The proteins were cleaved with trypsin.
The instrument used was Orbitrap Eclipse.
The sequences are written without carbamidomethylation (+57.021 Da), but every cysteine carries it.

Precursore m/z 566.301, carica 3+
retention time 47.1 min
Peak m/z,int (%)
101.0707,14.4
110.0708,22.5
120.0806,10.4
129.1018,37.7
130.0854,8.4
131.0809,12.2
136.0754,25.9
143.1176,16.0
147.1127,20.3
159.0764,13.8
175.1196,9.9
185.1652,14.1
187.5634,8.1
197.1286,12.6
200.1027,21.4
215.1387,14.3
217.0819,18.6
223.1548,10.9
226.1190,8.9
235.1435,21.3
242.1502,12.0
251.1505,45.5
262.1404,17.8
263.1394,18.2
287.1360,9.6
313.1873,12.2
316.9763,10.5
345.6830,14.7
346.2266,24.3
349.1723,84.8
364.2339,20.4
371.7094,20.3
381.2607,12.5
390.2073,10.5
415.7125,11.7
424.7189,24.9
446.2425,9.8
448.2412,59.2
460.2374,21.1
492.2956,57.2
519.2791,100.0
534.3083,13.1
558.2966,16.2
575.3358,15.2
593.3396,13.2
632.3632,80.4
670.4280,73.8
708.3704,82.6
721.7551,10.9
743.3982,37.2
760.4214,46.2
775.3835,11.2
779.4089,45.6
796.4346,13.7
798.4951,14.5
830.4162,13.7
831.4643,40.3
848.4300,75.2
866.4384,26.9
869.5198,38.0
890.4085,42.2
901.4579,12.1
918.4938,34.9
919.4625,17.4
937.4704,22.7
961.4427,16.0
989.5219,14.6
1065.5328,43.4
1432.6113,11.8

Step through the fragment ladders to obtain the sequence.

With m/z 566.301 and charge 3+, the precursor has a neutral mass of 1695.881 Da.

The y series goes from the C-terminus, and its starting value is water plus a proton (19.018):
y1 147.1127: +128.0949 = K
y2 262.1404: +115.0277 = D
y3 349.1723: +87.0319 = S
y4 448.2412: +99.0689 = V
y5 519.2791: +71.0379 = A
y6 632.3632: +113.0841 = L/I
y7 760.4214: +128.0582 = Q
y8 831.4643: +71.0429 = A
y9 918.4938: +87.0295 = S
y10 989.5219: +71.0281 = A
Interval from the last y ion to the full peptide (MH+): 707.37 = a gap of unknown composition

Stepping through the b ions from the N-terminus, beginning from a proton (1.007):
b2 251.1505: +250.1432 = possibly H + L/I (order not shown)
b3 364.2339: +113.0834 = L/I
b4 492.2956: +128.0617 = Q
b5 593.3396: +101.0440 = T
b6 708.3704: +115.0308 = D
b7 779.4089: +71.0385 = A
b8 866.4384: +87.0295 = S
b9 937.4704: +71.0320 = A
b10 1065.5328: +128.0624 = Q

Combined: [gap 250.1432]LQTDASAQLAVSDK. These steps give only the mass of each gap. L = Leu or Ile.

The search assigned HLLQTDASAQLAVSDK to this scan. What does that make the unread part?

HL weighs 250.143, for the gap of 250.1432.
The whole peptide comes to 1695.879 Da, against 1695.881 measured.

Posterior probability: 0.99
Matched peaks: 101.0707 = Q immonium, 110.0708 = H immonium, 129.1018 = y(1)-H2O, 130.0854 = y(1)-NH3, 131.0809 = int AS-CO, 147.1127 = y(1), 159.0764 = int AS, 200.1027 = int AQ, 217.0819 = int TD, 223.1548 = a(2), 242.1502 = int LQ, 251.1505 = b(2), 262.1404 = y(2), 287.1360 = int SAQ, 313.1873 = int AQL, 345.6830 = b(6)-H2O(2+), 346.2266 = b(3)-H2O, 349.1723 = y(3), 364.2339 = b(3), 371.7094 = y(7)-H2O(2+), 390.2073 = b(7)(2+), 424.7189 = b(8)-H2O(2+), 448.2412 = y(4), 460.2374 = b(9)-H2O(2+), 492.2956 = b(4), 519.2791 = y(5), 575.3358 = b(5)-H2O, 593.3396 = b(5), 632.3632 = y(6), 708.3704 = b(6), 743.3982 = y(7)-NH3, 760.4214 = y(7), 779.4089 = b(7), 831.4643 = y(8), 848.4300 = b(8)-H2O, 866.4384 = b(8), 901.4579 = y(9)-NH3, 918.4938 = y(9), 919.4625 = b(9)-H2O, 937.4704 = b(9), 989.5219 = y(10), 1065.5328 = b(10)